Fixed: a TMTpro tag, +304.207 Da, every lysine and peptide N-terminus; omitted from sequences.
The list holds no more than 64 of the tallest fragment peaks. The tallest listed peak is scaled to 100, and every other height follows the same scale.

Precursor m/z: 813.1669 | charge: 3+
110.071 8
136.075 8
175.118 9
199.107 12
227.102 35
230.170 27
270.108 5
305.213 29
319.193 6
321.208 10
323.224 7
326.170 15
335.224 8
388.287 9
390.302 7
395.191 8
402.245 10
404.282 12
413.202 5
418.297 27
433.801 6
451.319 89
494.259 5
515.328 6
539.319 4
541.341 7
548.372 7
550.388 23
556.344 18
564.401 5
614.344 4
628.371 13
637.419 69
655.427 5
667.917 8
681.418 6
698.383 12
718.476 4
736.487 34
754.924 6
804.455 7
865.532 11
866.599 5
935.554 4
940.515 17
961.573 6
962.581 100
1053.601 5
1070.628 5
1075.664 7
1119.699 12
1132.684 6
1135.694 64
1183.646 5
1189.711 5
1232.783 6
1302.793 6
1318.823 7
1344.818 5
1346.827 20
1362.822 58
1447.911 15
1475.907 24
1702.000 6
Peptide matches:
- LKGP[+15.9949]DINLPEVSVK [fair, 70%]
- none of these [speculative, 30%]
Neutral mass: 2436.479 Da
What each peak is:
199.107,int. PE-CO
227.102,int. PE
305.213,cleaved tag
326.170,int. PEV
390.302,a1
413.202,int. PEVS
418.297,b1
451.319,y1
550.388,y2
637.419,y3
718.476,y4-H2O
736.487,y4
865.532,y5
935.554,b12-H2O++
962.581,y6
1075.664,y7
1135.694,b5
1189.711,y8
1302.793,y9
1344.818,b7-H2O
1362.822,b7
1447.911,a8
1475.907,b8
1702.000,b10

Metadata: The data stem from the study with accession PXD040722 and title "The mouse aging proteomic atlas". Derived from Mus musculus. The sample: strain: C57BL/6J; genotype: wild type; mixed in run: ages 6, 15, 24 and 30 months. The protein sample was treated with trypsin for digestion. What were the spectra measured on? Orbitrap Fusion Lumos.